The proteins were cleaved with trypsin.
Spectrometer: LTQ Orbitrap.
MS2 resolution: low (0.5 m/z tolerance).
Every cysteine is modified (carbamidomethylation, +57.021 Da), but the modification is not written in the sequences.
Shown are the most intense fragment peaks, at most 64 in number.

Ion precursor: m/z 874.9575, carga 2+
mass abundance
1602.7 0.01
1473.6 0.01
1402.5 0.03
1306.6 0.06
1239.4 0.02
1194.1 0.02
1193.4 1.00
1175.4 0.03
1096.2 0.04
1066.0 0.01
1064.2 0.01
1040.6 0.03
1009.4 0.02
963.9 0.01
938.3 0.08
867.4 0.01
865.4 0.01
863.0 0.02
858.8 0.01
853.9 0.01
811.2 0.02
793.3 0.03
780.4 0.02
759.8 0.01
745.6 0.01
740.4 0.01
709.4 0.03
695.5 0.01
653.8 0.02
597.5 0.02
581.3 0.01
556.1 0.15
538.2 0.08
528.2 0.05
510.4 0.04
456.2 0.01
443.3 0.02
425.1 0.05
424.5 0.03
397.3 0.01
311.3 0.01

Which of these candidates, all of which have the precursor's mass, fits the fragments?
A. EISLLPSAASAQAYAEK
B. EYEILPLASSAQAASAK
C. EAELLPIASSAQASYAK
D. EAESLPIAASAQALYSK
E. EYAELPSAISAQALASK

Answer: A (EISLLPSAASAQAYAEK). How many b and y ions match? 21 for A, 3 for B, 8 for C, 13 for D and 1 for E.

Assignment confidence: 0.99
Assignments: {"510.4": "y4+", "709.4": "y6+ +QA", "938.3": "y9+ +ASA", "1009.4": "y10+ +A", "1096.2": "y11+ +S", "1193.4": "y12+ +P", "1306.6": "y13+ +L", "443.3": "b4+", "556.1": "b5+ +L", "1040.6": "b11+", "1175.4": "y12-H2O+", "425.1": "b4-H2O+", "538.2": "b5-H2O+", "793.3": "b8-H2O+", "528.2": "a5+"}